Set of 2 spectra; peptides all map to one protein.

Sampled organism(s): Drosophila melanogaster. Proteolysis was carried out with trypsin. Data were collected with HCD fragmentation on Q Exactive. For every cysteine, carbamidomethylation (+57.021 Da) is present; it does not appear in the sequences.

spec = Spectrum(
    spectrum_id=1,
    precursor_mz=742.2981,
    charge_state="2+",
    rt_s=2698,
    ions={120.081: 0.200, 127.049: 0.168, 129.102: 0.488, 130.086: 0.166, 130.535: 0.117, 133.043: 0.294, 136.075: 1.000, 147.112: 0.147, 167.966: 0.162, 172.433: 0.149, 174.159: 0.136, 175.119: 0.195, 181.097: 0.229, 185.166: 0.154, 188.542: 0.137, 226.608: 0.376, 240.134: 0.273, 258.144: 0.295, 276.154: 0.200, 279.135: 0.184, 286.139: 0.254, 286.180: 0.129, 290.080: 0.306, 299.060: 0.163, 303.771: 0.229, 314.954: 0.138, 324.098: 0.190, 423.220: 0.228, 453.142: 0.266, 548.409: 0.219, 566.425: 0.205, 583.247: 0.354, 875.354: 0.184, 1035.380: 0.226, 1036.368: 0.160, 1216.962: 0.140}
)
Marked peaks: 147.112 y1, 276.154 y2, 423.220 y3, 583.247 y4, 875.354 y6, 1035.380 y7, 286.139 b3, 129.102 y1-H2O, 130.086 y1-NH3, 258.144 a3, 453.142 int. YCE, 120.081 Imm-F, 133.043 Imm-C(cam), 136.075 Imm-Y
Proposed peptides: {"GDLYCEYCFEK": "99%"}

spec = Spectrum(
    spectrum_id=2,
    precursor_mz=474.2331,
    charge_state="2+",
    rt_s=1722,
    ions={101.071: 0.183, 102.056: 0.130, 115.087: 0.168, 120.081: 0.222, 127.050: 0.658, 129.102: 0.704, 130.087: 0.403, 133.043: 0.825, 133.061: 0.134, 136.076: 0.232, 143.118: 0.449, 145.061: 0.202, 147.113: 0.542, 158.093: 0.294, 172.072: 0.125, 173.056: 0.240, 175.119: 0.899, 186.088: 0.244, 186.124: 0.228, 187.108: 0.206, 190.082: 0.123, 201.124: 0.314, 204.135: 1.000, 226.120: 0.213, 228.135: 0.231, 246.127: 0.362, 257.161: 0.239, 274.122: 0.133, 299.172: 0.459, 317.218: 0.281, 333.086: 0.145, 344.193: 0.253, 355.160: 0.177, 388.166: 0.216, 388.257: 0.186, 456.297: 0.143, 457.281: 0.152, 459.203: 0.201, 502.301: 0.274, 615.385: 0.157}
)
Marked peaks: 147.113 y1, 204.135 y2, 317.218 y3, 388.257 y4, 502.301 y5, 615.385 y6, 173.056 b2, 333.086 b3, 129.102 y1-H2O, 130.087 y1-NH3, 186.124 y2-H2O, 187.108 y2-NH3, 145.061 a2, 299.172 int. LNA, 388.166 int. CLN, 459.203 int. CLNA, 133.043 Imm-C(cam)
Proposed peptides: {"GDCLNAIGK": "99%"}

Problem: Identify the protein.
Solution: PDZ and LIM domain protein Zasp (Zasp52, A1ZA47).